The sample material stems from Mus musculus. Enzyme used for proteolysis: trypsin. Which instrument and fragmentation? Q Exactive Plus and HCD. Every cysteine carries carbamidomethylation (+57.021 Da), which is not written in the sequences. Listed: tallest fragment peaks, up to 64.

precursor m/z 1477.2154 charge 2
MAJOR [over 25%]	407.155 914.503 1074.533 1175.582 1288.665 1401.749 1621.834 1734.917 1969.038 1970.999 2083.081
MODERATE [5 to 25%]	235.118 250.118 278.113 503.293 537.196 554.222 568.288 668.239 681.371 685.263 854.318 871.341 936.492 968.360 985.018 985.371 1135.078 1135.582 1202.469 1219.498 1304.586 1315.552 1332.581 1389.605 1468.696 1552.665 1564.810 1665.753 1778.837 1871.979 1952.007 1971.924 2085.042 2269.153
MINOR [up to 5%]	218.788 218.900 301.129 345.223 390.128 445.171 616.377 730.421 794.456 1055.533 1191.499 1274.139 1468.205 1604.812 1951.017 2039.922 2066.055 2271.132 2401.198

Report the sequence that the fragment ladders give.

The precursor's neutral mass is 2952.416 Da, given m/z 1477.2154 and charge 2+.

Here is the y series, read from the C-terminus and starting from water plus a proton (19.018):
y 345.223: +326.205 = an unresolved gap
y 503.293: +158.070 = a gap that fits A + S, or G + T (order open)
y 616.377: +113.084 = L/I
y 730.421: +114.044 = N
y 914.503: +184.082 = a gap that fits P + S (order open)
y 1074.533: +160.030 = C(+57.02)
y 1175.582: +101.049 = T
y 1288.665: +113.083 = L/I
y 1401.749: +113.084 = L/I
y 1564.810: +163.061 = Y
y 1621.834: +57.024 = G
y 1734.917: +113.083 = L/I
y 1871.979: +137.062 = H
y 1969.038: +97.059 = P
y 2083.081: +114.043 = N
y 2269.153: +186.072 = W
MH+ minus the last y ion: 684.27 = an unresolved gap

Reading the b ions from the N-terminus, with a proton (1.007) as the start:
b2 278.113: +277.106 = a gap that fits N + Y (order open)
b3 407.155: +129.042 = E
b4 554.222: +147.067 = F
b5 685.263: +131.041 = M
b6 871.341: +186.078 = W
b 1219.498: +348.157 = an unresolved gap
b 1332.581: +113.083 = L/I
b 1389.605: +57.024 = G
b 1552.665: +163.060 = Y
b 1665.753: +113.088 = L/I
b 1778.837: +113.084 = L/I
b 2039.922: +261.085 = a gap that fits C(+57.02) + T, or M(+15.99) + N (order open)

These steps get as far as [277.106 Da]EFMWNPHLGYLLTC[184.082 Da]NL[158.070 Da][326.205 Da], leaving the gaps open. Leu and Ile weigh the same, so both are written L.

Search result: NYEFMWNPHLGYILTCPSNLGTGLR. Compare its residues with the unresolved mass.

277.106 = NY (calculated 277.106)
184.082 = PS (calculated 184.085)
158.070 = GT (calculated 158.069)
326.205 = GLR (calculated 326.207)
Whole peptide: calculated 2952.405 Da, measured 2952.416.

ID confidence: secure
Identified fragments:
- 235.118: internal PH
- 250.118: a2
- 278.113: b2
- 301.129: internal WN
- 345.223: y3
- 390.128: b3-NH3
- 407.155: b3
- 503.293: y5
- 537.196: b4-NH3
- 554.222: b4
- 568.288: internal PHLGY
- 616.377: y6
- 668.239: b5-NH3
- 681.371: internal PHLGYI
- 685.263: b5
- 730.421: y7
- 854.318: b6-NH3
- 871.341: b6
- 914.503: y9
- 936.492: y17^2
- 968.360: b7-NH3
- 985.018: y18^2
- 1074.533: y10
- 1135.078: y20^2
- 1135.582: y20^2 iso1
- 1175.582: y11
- 1191.499: a9
- 1202.469: b9-NH3
- 1219.498: b9
- 1274.139: y22^2
- 1288.665: y12
- 1304.586: a10
- 1315.552: b10-NH3
- 1332.581: b10
- 1389.605: b11
- 1401.749: y13
- 1468.205: prec-H2O^2
- 1468.696: prec-NH3^2
- 1552.665: b12
- 1564.810: y14
- 1604.812: y15-NH3
- 1621.834: y15
- 1665.753: b13
- 1734.917: y16
- 1778.837: b14
- 1871.979: y17
- 1951.017: y18-H2O
- 1952.007: y18-NH3
- 1969.038: y18
- 2039.922: b16
- 2066.055: y19-NH3
- 2083.081: y19
- 2269.153: y20